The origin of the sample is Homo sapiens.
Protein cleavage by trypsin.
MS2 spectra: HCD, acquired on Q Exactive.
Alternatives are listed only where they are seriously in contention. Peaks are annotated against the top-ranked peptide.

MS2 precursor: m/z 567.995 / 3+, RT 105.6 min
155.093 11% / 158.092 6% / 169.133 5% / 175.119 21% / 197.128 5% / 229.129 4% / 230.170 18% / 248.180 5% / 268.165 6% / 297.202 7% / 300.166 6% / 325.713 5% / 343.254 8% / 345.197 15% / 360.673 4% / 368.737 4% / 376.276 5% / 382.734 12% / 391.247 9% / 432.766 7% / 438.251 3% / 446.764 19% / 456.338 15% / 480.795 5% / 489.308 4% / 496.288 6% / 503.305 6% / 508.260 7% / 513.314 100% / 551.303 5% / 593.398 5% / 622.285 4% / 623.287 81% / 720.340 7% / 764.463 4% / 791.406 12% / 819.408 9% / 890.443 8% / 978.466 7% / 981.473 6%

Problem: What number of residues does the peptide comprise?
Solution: The peptide is 14 residues long.

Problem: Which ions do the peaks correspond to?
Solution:
230.17: intact tag
297.20: b3^2+
325.71: b4^2+
343.25: b1
382.73: b5^2+
438.25: b6-NH3^2+
446.76: b6^2+
456.34: b2
503.31: b7^2+
593.40: b3
764.46: b5

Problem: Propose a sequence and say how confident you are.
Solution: [TMT6plex]-IIHGNQIATNGVVH 90%